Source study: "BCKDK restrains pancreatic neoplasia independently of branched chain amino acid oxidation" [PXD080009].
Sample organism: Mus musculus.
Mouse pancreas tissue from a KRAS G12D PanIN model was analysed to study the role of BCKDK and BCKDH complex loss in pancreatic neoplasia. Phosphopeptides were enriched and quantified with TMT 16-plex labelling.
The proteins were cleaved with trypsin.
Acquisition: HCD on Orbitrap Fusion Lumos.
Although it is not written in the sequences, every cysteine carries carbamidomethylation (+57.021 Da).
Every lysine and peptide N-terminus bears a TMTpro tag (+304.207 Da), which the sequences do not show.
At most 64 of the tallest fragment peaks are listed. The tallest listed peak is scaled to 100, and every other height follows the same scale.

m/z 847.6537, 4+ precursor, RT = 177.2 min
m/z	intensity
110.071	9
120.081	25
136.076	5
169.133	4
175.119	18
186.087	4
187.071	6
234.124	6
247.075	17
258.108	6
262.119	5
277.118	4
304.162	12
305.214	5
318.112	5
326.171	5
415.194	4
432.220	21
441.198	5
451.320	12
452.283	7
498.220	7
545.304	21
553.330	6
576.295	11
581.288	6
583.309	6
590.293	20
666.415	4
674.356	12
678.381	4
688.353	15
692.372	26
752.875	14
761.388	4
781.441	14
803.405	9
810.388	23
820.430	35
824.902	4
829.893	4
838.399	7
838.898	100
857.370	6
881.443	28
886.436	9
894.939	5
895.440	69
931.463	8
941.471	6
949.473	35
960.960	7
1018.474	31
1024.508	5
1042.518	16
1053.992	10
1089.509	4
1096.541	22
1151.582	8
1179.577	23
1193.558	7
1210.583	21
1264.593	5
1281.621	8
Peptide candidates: {"FTLDCTHPVEDGIMDAANFEQFLQER": "99%"}
Modifications: only the fixed ones
Theoretical neutral mass: 3386.5872 Da
Error: -0.4 ppm
Backbone bonds with an ion: 24 of 25
Protein's organism: Mus musculus
Measured neutral mass: 3386.586 Da
Assigned peaks:
m/z 175.119: y1
m/z 304.162: y2
m/z 432.220: y3
m/z 545.304: y4
m/z 692.372: y5
m/z 820.430: y6
m/z 949.473: y7
m/z 1096.541: y8
m/z 1210.583: y9
m/z 1281.621: y10
m/z 452.283: b1
m/z 553.330: b2
m/z 666.415: b3
m/z 781.441: b4
m/z 941.471: b5
m/z 1042.518: b6
m/z 1179.577: b7
m/z 590.293: b7++
m/z 688.353: b9++
m/z 752.875: b10++
m/z 810.388: b11++
m/z 838.898: b12++
m/z 895.440: b13++
m/z 960.960: b14++
m/z 1018.474: b15++
m/z 1053.992: b16++
m/z 1089.509: b17++
m/z 415.194: y3-NH3
m/z 674.356: y5-H2O
m/z 803.405: y6-NH3
m/z 931.463: y7-H2O
m/z 1193.558: y9-NH3
m/z 1264.593: y10-NH3
m/z 1024.508: b6-H2O
m/z 581.288: b7-H2O++
m/z 829.893: b12-H2O++
m/z 886.436: b13-H2O++
m/z 1151.582: a7
m/z 186.087: internal AN
m/z 187.071: internal DA
m/z 234.124: internal NF-CO
m/z 247.075: internal MD
m/z 258.108: internal EQ
m/z 262.119: internal NF
m/z 277.118: internal FE
m/z 318.112: internal MDA
m/z 326.171: internal PVE
m/z 441.198: internal PVED
m/z 498.220: internal PVEDG
m/z 110.071: imm. H
m/z 120.081: imm. F
m/z 305.214: intact tag